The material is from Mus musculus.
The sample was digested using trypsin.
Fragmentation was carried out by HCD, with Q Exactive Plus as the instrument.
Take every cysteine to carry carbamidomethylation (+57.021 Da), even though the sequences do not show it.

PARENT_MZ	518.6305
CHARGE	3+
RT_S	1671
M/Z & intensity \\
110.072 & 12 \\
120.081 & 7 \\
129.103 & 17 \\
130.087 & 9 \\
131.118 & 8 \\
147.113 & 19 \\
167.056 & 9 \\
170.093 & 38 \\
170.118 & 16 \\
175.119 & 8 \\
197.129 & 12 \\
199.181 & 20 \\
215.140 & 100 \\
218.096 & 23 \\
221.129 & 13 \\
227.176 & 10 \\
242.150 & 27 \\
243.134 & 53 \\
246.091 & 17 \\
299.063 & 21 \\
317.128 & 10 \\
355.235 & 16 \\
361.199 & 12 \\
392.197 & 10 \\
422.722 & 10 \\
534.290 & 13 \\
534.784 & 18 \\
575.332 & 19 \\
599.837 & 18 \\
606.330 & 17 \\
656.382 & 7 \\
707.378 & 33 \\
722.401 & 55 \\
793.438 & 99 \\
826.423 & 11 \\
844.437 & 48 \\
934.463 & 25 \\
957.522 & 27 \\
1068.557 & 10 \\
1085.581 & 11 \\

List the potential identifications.
LEILQIHTK(hib)NMK (good)

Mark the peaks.
m/z 110.072: H immonium
m/z 129.103: y1-H2O
m/z 130.087: y1-NH3
m/z 147.113: y1
m/z 199.181: IL-CO internal
m/z 215.140: a2
m/z 218.096: NM-CO internal
m/z 227.176: IL internal
m/z 242.150: LQ internal
m/z 243.134: b2
m/z 246.091: NM internal
m/z 355.235: ILQ internal
m/z 392.197: y3
m/z 422.722: y6²⁺
m/z 534.290: y8-H2O²⁺
m/z 534.784: y8-NH3²⁺
m/z 599.837: y9²⁺
m/z 606.330: y4
m/z 656.382: y10²⁺
m/z 707.378: y5
m/z 826.423: y6-H2O
m/z 844.437: y6
m/z 957.522: y7
m/z 1068.557: y8-NH3
m/z 1085.581: y8